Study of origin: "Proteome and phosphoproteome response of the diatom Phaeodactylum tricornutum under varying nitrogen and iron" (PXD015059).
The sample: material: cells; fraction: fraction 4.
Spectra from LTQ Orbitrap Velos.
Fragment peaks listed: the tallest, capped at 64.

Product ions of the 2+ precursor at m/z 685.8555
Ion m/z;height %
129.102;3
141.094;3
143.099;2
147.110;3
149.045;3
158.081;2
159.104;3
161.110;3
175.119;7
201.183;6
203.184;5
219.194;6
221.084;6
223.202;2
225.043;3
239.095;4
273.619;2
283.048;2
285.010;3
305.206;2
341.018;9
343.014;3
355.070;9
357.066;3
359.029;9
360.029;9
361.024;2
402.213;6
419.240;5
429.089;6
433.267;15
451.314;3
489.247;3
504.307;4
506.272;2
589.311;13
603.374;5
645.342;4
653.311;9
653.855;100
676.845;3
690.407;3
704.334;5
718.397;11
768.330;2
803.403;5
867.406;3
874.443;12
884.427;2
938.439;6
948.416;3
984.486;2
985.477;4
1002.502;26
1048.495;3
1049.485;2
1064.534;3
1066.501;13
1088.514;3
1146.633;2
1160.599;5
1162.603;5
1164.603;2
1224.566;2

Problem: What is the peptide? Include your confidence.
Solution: {"[+304.2054]-QAVDM[+15.9949]SPFR": "very high, 99%"}

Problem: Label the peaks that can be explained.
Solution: 653.855: p-CH4SO++, 433.267: b_1+, 589.311: y_5-CH4SO+, 874.443: y_8-CH4SO+, 718.397: b_4+, 653.311: y_5+, 175.119: y_1+, 402.213: y_3-NH3+, 938.439: y_8+, 803.403: y_7-CH4SO+, 419.240: y_3+, 603.374: b_3+, 704.334: y_6-CH4SO+, 504.307: b_2+, 489.247: y_4-NH3+, 867.406: y_7+, 676.845: p-H2O++, 690.407: a_4+, 506.272: y_4+, 768.330: y_6+

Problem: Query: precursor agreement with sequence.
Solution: Error -0.2 ppm vs. calculated m/z 685.8556.

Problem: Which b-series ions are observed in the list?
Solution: b1, b2, b3 and b4.

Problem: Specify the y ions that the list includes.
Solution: y1, y3, y4, y5, y6, y7 and y8.